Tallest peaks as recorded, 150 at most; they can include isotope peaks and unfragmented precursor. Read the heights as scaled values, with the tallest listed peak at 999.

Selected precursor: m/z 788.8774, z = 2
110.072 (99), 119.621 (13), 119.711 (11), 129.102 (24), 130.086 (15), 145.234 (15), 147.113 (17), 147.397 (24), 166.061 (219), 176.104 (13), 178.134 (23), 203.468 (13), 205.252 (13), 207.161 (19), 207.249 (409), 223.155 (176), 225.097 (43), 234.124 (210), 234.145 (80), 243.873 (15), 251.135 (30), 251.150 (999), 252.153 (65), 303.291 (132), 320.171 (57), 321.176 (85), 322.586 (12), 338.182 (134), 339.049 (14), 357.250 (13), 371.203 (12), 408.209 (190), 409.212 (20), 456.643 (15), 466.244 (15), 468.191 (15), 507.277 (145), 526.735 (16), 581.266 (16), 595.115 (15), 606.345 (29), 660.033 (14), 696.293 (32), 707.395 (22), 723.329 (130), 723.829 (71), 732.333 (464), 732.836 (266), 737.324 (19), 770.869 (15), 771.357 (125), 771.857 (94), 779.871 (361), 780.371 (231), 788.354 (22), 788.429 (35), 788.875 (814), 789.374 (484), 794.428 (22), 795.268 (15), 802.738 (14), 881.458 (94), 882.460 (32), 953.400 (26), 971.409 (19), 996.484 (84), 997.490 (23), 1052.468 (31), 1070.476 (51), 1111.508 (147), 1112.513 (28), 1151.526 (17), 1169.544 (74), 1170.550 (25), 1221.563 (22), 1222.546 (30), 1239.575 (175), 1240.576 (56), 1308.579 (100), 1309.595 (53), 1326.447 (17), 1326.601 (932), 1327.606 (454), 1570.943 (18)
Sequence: LHSQDDSSTVVSSSK
Est. probability: 99%
Modifications: none
Molecular formula: C63H105N19O28
Matched intensity: 82%
Backbone bonds with an ion: 14 of 14
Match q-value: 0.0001
Source protein: Bromodomain PHD finger transcription factor (Bptf, A2A654)
Species: Mus musculus
Annotated peaks:
* 147.113 = y1
* 234.145 = y2
* 321.176 = y3
* 408.209 = y4
* 507.277 = y5
* 606.345 = y6
* 707.395 = y7
* 794.428 = y8
* 881.458 = y9
* 996.484 = y10
* 1111.508 = y11
* 1239.575 = y12
* 1326.601 = y13
* 732.333 = y14^2+
* 251.150 = b2
* 338.182 = b3
* 466.244 = b4
* 581.266 = b5
* 696.293 = b6
* 971.409 = b9
* 1070.476 = b10
* 1169.544 = b11
* 129.102 = y1-H2O
* 130.086 = y1-NH3
* 1221.563 = y12-H2O
* 1222.546 = y12-NH3
* 1308.579 = y13-H2O
* 723.329 = y14-H2O^2+
* 320.171 = b3-H2O
* 953.400 = b9-H2O
* 1052.468 = b10-H2O
* 526.735 = b10-H2O^2+
* 1151.526 = b11-H2O
* 223.155 = a2
* 779.871 = parent-H2O^2+
* 788.875 = parent^2+
* 225.097 = int HS
* 110.072 = imm. H
* 252.153 = b2 isotope
* 409.212 = y4 isotope
* 723.829 = y14-H2O^2+ isotope
* 732.836 = y14^2+ isotope
* 780.371 = parent-H2O^2+ isotope
* 789.374 = parent^2+ isotope
* 882.460 = y9 isotope
* 997.490 = y10 isotope
* 1112.513 = y11 isotope
* 1170.550 = b11 isotope
* 1240.576 = y12 isotope
* 1327.606 = y13 isotope

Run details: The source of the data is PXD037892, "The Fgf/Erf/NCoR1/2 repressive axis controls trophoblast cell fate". The analysed material came from Mus musculus. The study asks how Fgf/Erk signalling inhibition in mouse trophoblast stem cells turns the repressor Erf into a partner of the NCoR1/2 co-repressor complex to drive differentiation. Flag-tagged Erf or Tbl1x was pulled down from nuclear extracts of PD0325901-treated cells and interactors were identified by mass spectrometry. These two runs are Tbl1x-3xFlag pull-downs after PD treatment. Sample details: strain: TSGFP trophoblast stem cell line; material: trophoblast stem cells; genotype: Tbl1x-3xFlag overexpression; treatment: PD0325901; dose: 3 µM; extract: anti-FLAG co-immunoprecipitation of nuclear extract, on-bead digest; method: Q Exactive HF. Enzymatic digestion was performed using trypsin. Fragmentation | HCD.